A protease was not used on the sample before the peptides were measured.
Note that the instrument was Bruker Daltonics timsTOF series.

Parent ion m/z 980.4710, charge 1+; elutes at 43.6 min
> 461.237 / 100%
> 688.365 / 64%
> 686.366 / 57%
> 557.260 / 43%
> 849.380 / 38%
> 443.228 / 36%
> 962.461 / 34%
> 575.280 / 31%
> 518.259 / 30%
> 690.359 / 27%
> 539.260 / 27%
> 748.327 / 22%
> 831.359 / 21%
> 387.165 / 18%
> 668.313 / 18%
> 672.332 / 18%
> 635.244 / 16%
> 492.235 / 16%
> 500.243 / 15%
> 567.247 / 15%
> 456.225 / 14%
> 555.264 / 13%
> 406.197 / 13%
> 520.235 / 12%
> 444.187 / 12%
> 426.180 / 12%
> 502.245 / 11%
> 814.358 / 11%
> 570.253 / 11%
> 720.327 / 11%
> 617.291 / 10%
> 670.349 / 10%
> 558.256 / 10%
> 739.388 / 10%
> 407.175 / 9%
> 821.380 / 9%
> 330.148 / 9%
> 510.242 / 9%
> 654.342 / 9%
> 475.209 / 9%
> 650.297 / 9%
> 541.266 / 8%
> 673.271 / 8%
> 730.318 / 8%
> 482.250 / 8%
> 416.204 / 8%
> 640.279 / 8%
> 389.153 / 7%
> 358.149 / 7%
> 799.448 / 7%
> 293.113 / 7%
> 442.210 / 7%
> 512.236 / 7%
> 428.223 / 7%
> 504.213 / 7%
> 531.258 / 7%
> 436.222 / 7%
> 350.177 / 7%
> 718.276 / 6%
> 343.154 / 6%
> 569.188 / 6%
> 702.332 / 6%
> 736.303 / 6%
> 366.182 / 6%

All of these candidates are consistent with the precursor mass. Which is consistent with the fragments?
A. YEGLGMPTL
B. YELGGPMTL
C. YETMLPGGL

The answer is B, YELGGPMTL. Totals of matched b and y ions: 7 for A, 10 for B and 3 for C.

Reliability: secure, 99%
Fragment assignments: b2+ = 293.11 | PMT internal = 330.15 | GPMT internal = 387.17 | b3+ = 406.20 | y4-H2O+ = 443.23 | y4+ = 461.24 | a5+ = 492.24 | y5-H2O+ = 500.24 | y5+ = 518.26 | b5+ = 520.24 | y6-H2O+ = 557.26 | y6-H2O+ isotope = 558.26 | y6+ = 575.28 | b6+ = 617.29 | y7-H2O+ = 670.35 | y7+ = 688.37 | a7+ = 720.33 | b7-H2O+ = 730.32 | b7+ = 748.33 | a8+ = 821.38 | b8-H2O+ = 831.36 | b8+ = 849.38 | prec-H2O+ = 962.46